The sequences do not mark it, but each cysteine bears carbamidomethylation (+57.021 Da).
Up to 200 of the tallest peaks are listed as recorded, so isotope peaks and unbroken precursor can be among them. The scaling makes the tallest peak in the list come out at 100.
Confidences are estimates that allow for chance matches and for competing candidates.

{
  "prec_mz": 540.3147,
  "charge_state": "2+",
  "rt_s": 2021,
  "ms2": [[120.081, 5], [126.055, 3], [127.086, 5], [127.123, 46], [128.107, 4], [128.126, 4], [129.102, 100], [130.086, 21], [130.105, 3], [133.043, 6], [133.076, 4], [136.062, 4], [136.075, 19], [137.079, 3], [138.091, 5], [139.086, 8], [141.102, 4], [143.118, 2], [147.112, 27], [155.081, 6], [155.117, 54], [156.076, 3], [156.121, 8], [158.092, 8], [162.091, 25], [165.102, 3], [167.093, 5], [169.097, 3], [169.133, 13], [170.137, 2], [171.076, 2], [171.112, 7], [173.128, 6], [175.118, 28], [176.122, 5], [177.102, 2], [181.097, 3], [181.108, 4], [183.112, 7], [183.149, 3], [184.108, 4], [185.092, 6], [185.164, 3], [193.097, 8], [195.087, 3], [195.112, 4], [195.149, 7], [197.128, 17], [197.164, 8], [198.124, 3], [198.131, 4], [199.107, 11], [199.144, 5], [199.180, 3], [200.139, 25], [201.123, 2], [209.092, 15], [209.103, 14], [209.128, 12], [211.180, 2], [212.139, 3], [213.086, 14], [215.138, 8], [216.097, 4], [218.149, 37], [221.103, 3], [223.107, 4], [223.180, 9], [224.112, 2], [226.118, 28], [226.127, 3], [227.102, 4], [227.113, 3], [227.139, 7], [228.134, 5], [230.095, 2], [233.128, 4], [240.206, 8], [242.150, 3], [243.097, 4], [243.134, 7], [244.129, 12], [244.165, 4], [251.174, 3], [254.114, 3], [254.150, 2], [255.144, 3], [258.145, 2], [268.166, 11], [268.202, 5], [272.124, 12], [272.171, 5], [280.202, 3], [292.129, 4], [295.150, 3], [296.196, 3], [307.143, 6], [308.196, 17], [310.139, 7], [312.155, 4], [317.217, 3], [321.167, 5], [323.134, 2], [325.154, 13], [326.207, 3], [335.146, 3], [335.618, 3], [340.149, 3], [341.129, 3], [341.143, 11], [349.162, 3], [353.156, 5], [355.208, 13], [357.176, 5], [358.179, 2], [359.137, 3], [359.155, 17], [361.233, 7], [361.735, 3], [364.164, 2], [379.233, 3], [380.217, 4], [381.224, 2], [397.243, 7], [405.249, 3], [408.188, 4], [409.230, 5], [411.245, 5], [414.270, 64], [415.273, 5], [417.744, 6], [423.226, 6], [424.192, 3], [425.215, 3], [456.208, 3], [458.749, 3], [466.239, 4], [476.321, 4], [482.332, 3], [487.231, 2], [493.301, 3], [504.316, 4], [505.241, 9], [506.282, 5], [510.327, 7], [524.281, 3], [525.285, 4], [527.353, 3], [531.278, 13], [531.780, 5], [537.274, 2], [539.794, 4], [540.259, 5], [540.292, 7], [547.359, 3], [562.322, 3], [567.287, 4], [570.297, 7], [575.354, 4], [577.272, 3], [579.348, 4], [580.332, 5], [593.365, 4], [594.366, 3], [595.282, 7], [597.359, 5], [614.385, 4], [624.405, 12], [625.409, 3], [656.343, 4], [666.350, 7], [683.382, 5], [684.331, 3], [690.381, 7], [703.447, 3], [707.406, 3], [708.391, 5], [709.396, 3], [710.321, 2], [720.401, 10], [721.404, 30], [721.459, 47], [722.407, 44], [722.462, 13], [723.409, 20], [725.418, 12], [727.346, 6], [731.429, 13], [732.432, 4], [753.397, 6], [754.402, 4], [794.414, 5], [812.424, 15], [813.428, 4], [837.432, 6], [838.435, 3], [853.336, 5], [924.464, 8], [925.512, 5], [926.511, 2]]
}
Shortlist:
* (+26)-KIEISQHAK (fairly high, 90%)
PTMs: an acetaldehyde adduct on the N-terminus; Calculated monoisotopic mass: 1078.6135 Da; Precursor error: +1.3 ppm; Explained intensity: 31%; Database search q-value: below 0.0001; From protein: Large ribosomal subunit protein eL43 (RPL37A, P61513); Protein positions: 28-36; Taxon: Homo sapiens; Order not shown by the fragments: none
Labelled peaks: 127.123 [a1], 128.126 [a1 13C], 129.102 [y1-H2O], 130.086 [y1-NH3], 130.105 [y1-H2O 13C], 147.112 [y1], 155.117 [b1], 156.121 [b1 13C], 200.139 [y2-H2O], 201.123 [y2-NH3], 218.149 [y2], 240.206 [a2], 251.174 [b2-NH3], 268.202 [b2], 335.146 [int(SQH-H2O)], 353.156 [int(SQH)], 355.208 [y3], 379.233 [b3-H2O], 380.217 [b3-NH3], 381.224 [b3-NH3 13C], 397.243 [b3], 423.226 [b7-NH3^2+], 424.192 [int(SQHA)], 458.749 [b8-NH3^2+], 466.239 [y4-NH3], 482.332 [a4], 493.301 [b4-NH3], 510.327 [b4], 570.297 [y5], 579.348 [b5-H2O], 580.332 [b5-NH3], 597.359 [b5], 666.350 [y6-NH3], 683.382 [y6], 707.406 [b6-H2O], 708.391 [b6-NH3], 709.396 [b6-NH3 13C], 725.418 [b6], 794.414 [y7-H2O], 812.424 [y7], 813.428 [y7 13C], 925.512 [y8], 926.511 [y8 13C]

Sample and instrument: In terms of species, the sample is from Homo sapiens. Conditions of this sample: strain: OCI-AML5; material: cells. The digest was prepared with trypsin. Fragmentation was carried out by HCD, with Q Exactive HF as the instrument.